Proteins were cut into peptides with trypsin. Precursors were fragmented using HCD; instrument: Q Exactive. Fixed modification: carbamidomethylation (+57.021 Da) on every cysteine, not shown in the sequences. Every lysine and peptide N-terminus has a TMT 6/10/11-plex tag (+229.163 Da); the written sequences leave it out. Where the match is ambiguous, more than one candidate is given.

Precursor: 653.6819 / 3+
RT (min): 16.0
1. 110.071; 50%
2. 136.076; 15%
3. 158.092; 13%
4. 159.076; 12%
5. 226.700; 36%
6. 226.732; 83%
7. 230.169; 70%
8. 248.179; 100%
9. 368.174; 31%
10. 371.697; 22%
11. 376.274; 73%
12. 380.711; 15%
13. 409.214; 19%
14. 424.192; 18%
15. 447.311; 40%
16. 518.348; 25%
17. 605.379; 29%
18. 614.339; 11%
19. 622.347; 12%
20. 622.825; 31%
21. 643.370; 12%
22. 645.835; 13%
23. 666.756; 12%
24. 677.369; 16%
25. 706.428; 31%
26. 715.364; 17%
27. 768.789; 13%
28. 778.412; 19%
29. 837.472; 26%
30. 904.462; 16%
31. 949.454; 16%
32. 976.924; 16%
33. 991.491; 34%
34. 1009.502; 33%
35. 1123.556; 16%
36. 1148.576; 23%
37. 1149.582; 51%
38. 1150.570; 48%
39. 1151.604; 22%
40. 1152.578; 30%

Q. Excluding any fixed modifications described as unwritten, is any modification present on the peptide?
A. No.

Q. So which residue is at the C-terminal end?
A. K, lysine.

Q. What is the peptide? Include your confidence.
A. TGSTTTGSSIMTSAAK
ID confidence: 0.99

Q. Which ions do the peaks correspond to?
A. 230.169 -> whole tag, 376.274 -> y(1), 447.311 -> y(2), 518.348 -> y(3), 605.379 -> y(4), 677.369 -> b(5), 706.428 -> y(5), 778.412 -> b(6), 837.472 -> y(6), 904.462 -> b(8)-H2O, 991.491 -> b(9)-H2O, 1009.502 -> b(9)

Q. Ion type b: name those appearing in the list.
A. b5, b6 and b9.